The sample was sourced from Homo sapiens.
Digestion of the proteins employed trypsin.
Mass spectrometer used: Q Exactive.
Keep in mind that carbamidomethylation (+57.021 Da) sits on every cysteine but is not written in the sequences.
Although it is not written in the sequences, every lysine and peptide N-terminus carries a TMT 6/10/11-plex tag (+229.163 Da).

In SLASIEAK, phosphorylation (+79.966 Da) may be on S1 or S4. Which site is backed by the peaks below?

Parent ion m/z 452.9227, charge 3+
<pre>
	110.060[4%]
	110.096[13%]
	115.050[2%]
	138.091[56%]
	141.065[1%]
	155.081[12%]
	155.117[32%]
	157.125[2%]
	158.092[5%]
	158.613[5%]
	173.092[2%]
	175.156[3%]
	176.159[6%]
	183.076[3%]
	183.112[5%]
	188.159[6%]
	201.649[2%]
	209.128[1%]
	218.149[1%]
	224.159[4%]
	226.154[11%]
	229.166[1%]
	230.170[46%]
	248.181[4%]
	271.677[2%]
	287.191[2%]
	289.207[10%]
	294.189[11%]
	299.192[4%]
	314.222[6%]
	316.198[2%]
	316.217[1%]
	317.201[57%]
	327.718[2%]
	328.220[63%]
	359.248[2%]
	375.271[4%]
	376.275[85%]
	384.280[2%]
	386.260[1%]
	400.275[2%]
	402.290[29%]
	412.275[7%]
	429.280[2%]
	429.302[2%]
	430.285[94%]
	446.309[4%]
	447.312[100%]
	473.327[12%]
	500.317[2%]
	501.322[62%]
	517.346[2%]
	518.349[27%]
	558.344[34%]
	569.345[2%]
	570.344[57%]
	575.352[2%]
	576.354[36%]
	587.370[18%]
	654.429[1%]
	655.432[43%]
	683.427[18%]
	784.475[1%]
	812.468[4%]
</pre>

b1 at 317.201 and b3 at 501.322 will fit S4 but will not fit S1. SLAS(ph)IEAK, modified at S4.

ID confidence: 99%
Ions assigned: 224.159 [y2++] | 230.170 [cleaved tag] | 289.207 [a1] | 317.201 [b1] | 359.248 [y1-NH3] | 376.275 [y1] | 402.290 [a2] | 412.275 [b2-H2O] | 429.302 [y2-H2O] | 430.285 [b2] | 447.312 [y2] | 473.327 [a3] | 501.322 [b3] | 558.344 [y3-H2O] | 570.344 [b4-H3PO4] | 576.354 [y3] | 683.427 [b5-H3PO4] | 812.468 [b6-H3PO4]